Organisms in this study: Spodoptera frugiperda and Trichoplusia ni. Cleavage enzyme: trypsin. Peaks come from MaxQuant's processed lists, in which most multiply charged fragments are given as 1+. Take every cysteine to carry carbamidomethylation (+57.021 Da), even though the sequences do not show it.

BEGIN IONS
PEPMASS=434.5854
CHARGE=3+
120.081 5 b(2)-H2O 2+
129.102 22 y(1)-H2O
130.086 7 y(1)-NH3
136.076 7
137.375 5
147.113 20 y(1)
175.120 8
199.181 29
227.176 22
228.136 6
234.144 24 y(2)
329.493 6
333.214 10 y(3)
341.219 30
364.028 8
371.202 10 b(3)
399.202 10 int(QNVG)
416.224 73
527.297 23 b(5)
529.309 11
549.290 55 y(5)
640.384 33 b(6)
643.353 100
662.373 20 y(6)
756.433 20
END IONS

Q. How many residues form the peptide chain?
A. Residues: 12.

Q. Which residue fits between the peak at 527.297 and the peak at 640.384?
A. The gap comes to 113.087. The residue that fits is leucine or isoleucine (L/I), residue mass 113.084.

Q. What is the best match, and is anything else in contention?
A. KQNVGLLSEVSK (0.99)

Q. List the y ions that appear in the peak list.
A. y1, y2, y3, y5 and y6.

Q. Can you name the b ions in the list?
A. b3, b5 and b6.

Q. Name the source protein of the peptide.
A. Protein AATF (LOC113506159, A0A7E5WWA5, Trichoplusia ni), residues 63 to 74.

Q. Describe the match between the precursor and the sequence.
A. m/z calculated: 434.5856. Resulting error: -0.5 ppm.